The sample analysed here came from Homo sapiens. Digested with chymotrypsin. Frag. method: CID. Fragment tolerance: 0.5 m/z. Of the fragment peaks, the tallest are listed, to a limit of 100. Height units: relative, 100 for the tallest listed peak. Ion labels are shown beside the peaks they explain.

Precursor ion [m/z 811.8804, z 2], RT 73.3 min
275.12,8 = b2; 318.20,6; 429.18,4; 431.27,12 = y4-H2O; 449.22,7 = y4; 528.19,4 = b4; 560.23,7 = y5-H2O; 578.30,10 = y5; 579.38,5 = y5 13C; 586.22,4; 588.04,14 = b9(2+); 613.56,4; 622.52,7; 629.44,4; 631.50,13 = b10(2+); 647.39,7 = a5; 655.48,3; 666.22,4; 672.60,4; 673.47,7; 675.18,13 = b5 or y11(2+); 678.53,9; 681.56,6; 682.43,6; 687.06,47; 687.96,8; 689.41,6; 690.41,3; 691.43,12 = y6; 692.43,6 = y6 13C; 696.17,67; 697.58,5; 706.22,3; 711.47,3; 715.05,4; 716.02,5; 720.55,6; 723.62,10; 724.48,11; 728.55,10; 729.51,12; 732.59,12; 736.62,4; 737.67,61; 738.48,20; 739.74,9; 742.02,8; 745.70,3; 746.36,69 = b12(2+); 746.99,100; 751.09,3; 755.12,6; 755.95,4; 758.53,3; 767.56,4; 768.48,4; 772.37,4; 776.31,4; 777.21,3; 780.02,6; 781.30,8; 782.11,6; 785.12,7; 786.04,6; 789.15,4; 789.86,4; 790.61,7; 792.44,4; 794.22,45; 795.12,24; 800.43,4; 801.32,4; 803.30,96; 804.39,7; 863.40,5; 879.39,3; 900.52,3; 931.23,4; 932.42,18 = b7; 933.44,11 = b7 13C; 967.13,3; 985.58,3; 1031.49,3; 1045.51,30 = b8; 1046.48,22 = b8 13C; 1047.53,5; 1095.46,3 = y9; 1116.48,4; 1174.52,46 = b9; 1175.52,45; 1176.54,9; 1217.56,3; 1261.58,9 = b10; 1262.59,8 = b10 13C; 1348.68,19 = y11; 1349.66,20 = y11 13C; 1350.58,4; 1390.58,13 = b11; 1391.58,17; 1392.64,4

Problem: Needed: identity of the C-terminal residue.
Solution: It is leucine or isoleucine (L/I).

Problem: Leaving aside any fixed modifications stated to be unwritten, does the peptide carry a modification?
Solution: Yes, list carbamidomethylation on C2.

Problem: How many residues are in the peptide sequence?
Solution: The peptide has 13 residues.

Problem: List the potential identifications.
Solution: NC[Carbamidomethyl]PRFQELESETL
Probability: 0.99

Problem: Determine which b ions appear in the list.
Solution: b2, b4, b7, b8, b9, b10, b11 and b12.

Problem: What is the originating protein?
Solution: Prostatic acid phosphatase (ACP3, P15309), residues 160 to 172.